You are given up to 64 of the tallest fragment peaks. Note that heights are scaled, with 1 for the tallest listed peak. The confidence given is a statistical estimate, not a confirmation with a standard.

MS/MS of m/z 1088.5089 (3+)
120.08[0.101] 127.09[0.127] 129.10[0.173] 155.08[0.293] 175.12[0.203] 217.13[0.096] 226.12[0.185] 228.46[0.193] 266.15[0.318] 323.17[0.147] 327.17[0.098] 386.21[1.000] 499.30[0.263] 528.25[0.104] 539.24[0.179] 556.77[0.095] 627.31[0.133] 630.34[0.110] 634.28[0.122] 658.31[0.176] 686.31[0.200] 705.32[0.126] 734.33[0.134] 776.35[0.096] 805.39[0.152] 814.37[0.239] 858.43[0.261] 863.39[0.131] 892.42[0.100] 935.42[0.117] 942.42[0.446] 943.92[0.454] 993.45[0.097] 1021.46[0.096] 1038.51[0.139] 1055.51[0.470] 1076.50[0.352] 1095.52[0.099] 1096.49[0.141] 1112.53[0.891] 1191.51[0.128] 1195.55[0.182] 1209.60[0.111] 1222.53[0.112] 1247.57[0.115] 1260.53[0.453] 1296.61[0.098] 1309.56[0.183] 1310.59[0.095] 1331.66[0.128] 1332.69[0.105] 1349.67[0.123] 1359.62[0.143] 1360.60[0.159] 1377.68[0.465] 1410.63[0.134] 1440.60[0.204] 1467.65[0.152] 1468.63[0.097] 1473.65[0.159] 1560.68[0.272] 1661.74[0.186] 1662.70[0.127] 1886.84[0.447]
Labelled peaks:
- y1 +R, 175.12
- y3 +PN, 386.21
- y4 +L, 499.30
- y5 +M, 630.34
- y11, 1260.53
- y12 +V, 1359.62
- y13 +N, 1473.65
- y14 +S, 1560.68
- y15 +T, 1661.74
- y18 +PGA, 1886.84
- y18²⁺, 943.92
- y21²⁺ +PPA, 1076.50
- b6, 539.24
- b7 +F, 686.31
- b8 +Q, 814.37
- b9 +Q, 942.42
- b10 +L, 1055.51
- b11 +G, 1112.53
- b11²⁺, 556.77
- b14 +PPA, 1377.68
- b25²⁺, 1195.55
- y18-NH3²⁺, 935.42
- y22-NH3²⁺, 1096.49
- b11-NH3, 1095.52
- a7, 658.31
- internal GP-CO, 127.09
- internal GP, 155.08
- internal APG, 226.12
- internal PPA, 266.15
- internal GPPA, 323.17
- internal PGAT, 327.17
- internal PGATSN, 528.25
- Imm-F, 120.08
First choice: AGMAAHFQQLGPPAPGATSNVCPT(-18.01)CPM(+15.99)MLPNR [moderate, 65%]; AGMAAHFQQLGPPAPGATSNVCP(+15.99)T(-18.01)CPMMLPNR [very low, 15%]
Positional isomers that this scan does not fully resolve.

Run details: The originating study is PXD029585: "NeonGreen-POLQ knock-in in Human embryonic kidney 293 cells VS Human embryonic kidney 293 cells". Species: Homo sapiens. Sample details: strain: HEK-293T; material: nuclear extract; extract: mNeonGreen-Trap immunoprecipitation. The protein sample was treated with trypsin for digestion. The mass spectrometer used was Orbitrap Exploris 480, with HCD as the fragmentation method.